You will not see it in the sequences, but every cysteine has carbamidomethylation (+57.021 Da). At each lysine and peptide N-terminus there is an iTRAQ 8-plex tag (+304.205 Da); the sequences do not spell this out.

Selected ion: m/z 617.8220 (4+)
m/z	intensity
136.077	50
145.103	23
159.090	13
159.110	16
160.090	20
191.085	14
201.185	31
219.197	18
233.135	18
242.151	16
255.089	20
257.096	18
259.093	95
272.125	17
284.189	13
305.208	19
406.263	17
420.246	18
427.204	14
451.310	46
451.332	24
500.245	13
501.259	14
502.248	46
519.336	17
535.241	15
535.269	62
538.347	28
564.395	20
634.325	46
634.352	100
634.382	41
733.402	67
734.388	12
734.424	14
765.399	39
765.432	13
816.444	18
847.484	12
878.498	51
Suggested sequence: TIDMLVGDIYGGLDYSK [confident, 99%]
Modified residues: only the fixed ones
Theoretical neutral mass: 2467.3130 Da
Share of listed intensity explained: 28%
Bonds covered: 8 of 16
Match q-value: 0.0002
Stretches of unproven order: V6-L13, D14-Y15
Identified fragments: 136.077 [immonium Y], 272.125 [int VGD], 406.263 [b(1)], 451.310 [y(1)], 519.336 [b(2)], 538.347 [y(2)], 634.382 [b(3)], 765.399 [b(4)], 816.444 [y(4)], 878.498 [b(5)]

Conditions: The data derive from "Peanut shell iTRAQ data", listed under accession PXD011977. This sample is of Arachis hypogaea origin. For digestion, trypsin was used. Recorded on TripleTOF 5600.